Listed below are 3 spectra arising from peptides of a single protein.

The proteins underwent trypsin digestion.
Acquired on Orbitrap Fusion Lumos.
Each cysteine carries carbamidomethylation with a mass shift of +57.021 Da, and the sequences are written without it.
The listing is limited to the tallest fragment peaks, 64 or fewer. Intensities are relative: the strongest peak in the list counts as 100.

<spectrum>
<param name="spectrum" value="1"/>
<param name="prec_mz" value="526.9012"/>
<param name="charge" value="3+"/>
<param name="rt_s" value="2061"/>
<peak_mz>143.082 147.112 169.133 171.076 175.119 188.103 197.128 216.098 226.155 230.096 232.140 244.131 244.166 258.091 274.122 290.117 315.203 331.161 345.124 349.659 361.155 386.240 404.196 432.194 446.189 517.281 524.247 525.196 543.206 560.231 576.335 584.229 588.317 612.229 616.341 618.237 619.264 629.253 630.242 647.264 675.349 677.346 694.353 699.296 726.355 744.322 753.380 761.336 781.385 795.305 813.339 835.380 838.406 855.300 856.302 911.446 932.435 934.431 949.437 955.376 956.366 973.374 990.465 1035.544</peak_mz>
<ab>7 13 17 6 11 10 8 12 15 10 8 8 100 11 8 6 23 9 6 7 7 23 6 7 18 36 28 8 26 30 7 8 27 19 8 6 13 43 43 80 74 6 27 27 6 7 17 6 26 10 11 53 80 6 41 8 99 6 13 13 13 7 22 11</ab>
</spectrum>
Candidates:
* KDSDNSPCSAMAAPK: 0.99
Interpreted peaks: 143.082 -> int AA; 147.112 -> y1; 226.155 -> y2-H2O; 230.096 -> int PC-CO; 244.131 -> b2; 244.166 -> y2; 258.091 -> int PC; 274.122 -> int AMA; 290.117 -> int SAM; 315.203 -> y3; 331.161 -> b3; 345.124 -> int SPC; 361.155 -> int SAMA; 386.240 -> y4; 446.189 -> b4; 517.281 -> y5; 543.206 -> b5-NH3; 560.231 -> b5; 588.317 -> y6; 618.237 -> int PCSAMA; 629.253 -> b6-H2O; 630.242 -> b6-NH3; 647.264 -> b6; 675.349 -> y7; 744.322 -> b7; 835.380 -> y8; 932.435 -> y9; 973.374 -> b9-H2O

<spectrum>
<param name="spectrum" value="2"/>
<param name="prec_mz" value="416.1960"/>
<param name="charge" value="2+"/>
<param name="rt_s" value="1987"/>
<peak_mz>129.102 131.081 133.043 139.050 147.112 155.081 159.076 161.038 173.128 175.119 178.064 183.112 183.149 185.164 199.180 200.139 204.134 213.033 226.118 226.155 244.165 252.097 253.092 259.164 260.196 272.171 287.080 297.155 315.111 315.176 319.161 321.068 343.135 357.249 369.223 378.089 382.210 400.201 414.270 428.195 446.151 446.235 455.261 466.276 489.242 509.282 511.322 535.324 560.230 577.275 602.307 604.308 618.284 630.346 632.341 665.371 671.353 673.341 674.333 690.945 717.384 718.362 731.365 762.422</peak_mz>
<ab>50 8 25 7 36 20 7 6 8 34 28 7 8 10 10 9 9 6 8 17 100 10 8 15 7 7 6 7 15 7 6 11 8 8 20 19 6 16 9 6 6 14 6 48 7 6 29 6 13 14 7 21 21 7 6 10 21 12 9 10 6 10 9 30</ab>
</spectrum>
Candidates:
* CCGPLPK: 0.99
Interpreted peaks: 129.102 -> y1-H2O; 133.043 -> a1; 147.112 -> y1; 226.155 -> y2-H2O; 244.165 -> y2; 315.111 -> int CGP; 321.068 -> b2; 357.249 -> y3; 378.089 -> b3; 428.195 -> int CGPL; 511.322 -> y5; 671.353 -> y6

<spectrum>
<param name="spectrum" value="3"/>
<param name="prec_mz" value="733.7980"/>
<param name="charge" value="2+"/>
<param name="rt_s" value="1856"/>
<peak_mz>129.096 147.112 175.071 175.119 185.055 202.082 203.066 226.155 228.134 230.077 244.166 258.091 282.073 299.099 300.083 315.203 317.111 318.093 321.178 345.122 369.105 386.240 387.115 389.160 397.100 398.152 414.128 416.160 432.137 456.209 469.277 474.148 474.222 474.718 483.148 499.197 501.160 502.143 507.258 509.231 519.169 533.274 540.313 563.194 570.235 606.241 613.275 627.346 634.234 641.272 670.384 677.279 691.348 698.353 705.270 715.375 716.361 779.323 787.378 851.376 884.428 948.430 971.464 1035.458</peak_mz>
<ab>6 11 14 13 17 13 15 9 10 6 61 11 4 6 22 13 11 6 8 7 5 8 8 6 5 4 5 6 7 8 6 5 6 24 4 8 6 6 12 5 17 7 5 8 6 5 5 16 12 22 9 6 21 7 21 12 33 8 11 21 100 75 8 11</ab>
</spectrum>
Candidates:
* DSDNSPCSAM(+15.99)AAPK: 0.99
Interpreted peaks: 147.112 -> y1; 175.071 -> a2; 185.055 -> b2-H2O; 202.082 -> int NS; 203.066 -> b2; 226.155 -> y2-H2O; 230.077 -> int DN; 244.166 -> y2; 258.091 -> int PC; 299.099 -> int SDN-H2O; 300.083 -> b3-H2O; 315.203 -> y3; 317.111 -> int SDN; 318.093 -> b3; 345.122 -> int SPC; 386.240 -> y4; 414.128 -> b4-H2O; 416.160 -> int PCSA; 432.137 -> b4; 469.277 -> y5-CH4SO; 474.718 -> y9++; 501.160 -> b5-H2O; 502.143 -> b5-NH3; 509.231 -> y10-H2O++; 519.169 -> b5; 533.274 -> y5; 540.313 -> y6-CH4SO; 563.194 -> int PCSAM(+15.99); 627.346 -> y7-CH4SO; 634.234 -> int PCSAM(+15.99)A; 691.348 -> y7; 787.378 -> y8-CH4SO; 851.376 -> y8; 884.428 -> y9-CH4SO; 948.430 -> y9; 971.464 -> y10-CH4SO; 1035.458 -> y10

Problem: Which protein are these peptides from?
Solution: Uncharacterized protein (g.13460, A0A1B6G8T2, Cuerna arida).

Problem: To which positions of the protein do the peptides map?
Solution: CCGPLPK (34-40), KDSDNSPCSAMAAPK (134-148), DSDNSPCSAMAAPK (135-148).

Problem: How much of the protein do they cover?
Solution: Residue count: 22 covered of 221 total (10%).